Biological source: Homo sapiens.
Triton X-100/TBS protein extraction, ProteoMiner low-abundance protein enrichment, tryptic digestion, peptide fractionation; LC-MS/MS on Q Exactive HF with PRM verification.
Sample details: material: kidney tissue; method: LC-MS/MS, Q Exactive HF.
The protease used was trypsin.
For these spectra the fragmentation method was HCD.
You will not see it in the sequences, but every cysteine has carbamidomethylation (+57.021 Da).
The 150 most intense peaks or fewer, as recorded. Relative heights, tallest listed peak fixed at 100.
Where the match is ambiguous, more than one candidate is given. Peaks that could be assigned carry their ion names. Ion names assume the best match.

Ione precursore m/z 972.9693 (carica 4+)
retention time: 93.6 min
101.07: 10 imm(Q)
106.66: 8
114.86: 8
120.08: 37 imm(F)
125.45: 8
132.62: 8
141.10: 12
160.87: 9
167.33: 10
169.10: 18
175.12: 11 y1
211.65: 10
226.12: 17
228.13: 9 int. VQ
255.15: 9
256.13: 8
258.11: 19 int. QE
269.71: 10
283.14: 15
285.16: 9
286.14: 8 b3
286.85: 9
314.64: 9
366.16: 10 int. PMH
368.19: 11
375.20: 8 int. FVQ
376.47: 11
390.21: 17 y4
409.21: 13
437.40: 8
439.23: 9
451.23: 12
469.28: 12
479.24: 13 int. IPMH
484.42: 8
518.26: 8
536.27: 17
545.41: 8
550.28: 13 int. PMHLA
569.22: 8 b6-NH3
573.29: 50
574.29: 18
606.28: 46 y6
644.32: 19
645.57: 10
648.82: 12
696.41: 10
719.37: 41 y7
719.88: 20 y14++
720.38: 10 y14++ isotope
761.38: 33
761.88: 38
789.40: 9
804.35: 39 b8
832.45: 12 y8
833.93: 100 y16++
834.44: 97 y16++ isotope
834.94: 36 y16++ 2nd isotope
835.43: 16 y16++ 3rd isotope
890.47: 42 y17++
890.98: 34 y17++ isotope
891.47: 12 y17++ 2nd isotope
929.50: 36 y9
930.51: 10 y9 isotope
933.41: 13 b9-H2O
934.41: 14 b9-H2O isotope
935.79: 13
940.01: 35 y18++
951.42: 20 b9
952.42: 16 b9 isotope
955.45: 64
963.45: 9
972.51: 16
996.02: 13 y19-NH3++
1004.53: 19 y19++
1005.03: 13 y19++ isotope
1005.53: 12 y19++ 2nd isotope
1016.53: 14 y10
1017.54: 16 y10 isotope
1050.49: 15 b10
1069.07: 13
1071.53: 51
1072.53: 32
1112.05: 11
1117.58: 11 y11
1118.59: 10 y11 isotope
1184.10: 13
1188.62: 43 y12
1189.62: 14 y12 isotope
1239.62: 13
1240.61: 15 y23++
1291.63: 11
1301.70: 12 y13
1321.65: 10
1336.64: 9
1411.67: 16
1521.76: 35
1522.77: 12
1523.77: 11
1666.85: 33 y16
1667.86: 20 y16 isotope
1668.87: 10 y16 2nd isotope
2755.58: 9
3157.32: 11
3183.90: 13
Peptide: LGDNGEAFFVQETDNDQEVIPMHLATSPILSEGASR via the M+1 peak
Probability: 85%
Modified residues: none
Chemical formula: C167H259N45O60S
Intensity explained: 56%
Bond coverage: 20 of 35
Protein: Phosphatidate phosphatase LPIN1 (LPIN1, Q14693)
Position in protein: 80-115
Organism: Homo sapiens
Residues the ladder does not order: L1-D3, N4-F8, Q11-T13, D14-Q17, P21-M22, S31-E32, G33-S35